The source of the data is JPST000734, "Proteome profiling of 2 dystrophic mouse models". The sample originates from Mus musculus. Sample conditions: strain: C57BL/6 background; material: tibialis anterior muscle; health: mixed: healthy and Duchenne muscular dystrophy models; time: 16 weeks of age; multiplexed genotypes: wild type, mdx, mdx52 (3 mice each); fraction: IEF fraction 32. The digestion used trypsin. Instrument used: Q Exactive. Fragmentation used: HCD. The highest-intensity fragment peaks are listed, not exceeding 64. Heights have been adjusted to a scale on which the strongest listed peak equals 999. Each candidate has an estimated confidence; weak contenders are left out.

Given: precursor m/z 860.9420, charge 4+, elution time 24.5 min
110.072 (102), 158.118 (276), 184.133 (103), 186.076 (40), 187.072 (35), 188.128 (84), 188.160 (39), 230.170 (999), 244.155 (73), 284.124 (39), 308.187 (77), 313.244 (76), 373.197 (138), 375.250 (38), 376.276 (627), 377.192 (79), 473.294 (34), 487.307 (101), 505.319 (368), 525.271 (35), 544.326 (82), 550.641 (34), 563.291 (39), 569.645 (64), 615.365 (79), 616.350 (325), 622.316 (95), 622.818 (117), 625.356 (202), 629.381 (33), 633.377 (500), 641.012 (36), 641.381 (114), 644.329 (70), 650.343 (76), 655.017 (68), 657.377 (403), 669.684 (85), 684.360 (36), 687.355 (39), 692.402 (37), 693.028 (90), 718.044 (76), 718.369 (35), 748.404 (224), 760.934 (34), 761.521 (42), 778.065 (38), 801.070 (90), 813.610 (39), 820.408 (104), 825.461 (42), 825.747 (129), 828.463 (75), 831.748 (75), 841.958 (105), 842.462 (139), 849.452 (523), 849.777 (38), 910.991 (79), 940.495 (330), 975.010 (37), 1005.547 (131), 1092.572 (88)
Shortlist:
  [Acetyl]-AADK[TMT6plex]PADQGAEK[TMT6plex]HEGAGQSSGVTDQEK[TMT6plex] - 99%
Mods: acetylation on the N-terminus, a TMT 6/10/11-plex tag on K4, a TMT 6/10/11-plex tag on K12 and a TMT 6/10/11-plex tag on K27
Formula: C135[13C]12H237N38[15N]3O53
Calculated monoisotopic mass: 3439.7424 Da
Error: -1.0 ppm
Share of listed intensity explained: 70%
Protein's organism: Mus musculus
Ions assigned:
m/z 376.276: y1
m/z 505.319: y2
m/z 633.377: y3
m/z 748.404: y4
m/z 849.452: y5
m/z 1005.547: y7
m/z 1092.572: y8
m/z 718.369: y12++
m/z 657.377: b4
m/z 825.461: b6
m/z 940.495: b7
m/z 563.291: b9++
m/z 841.958: b12++
m/z 975.010: b14++
m/z 650.343: b14+++
m/z 693.028: b16+++
m/z 831.748: b21+++
m/z 487.307: y2-H2O
m/z 244.155: y2-H2O++
m/z 615.365: y3-H2O
m/z 616.350: y3-NH3
m/z 308.187: y3-H2O++
m/z 629.381: a4
m/z 187.072: internal AD
m/z 284.124: internal PAD
m/z 473.294: internal DK[TMT6plex]
m/z 544.326: internal ADK[TMT6plex]
m/z 641.381: internal ADK[TMT6plex]P
m/z 110.072: imm(H)
m/z 230.170: whole tag
m/z 842.462: b12++ 13C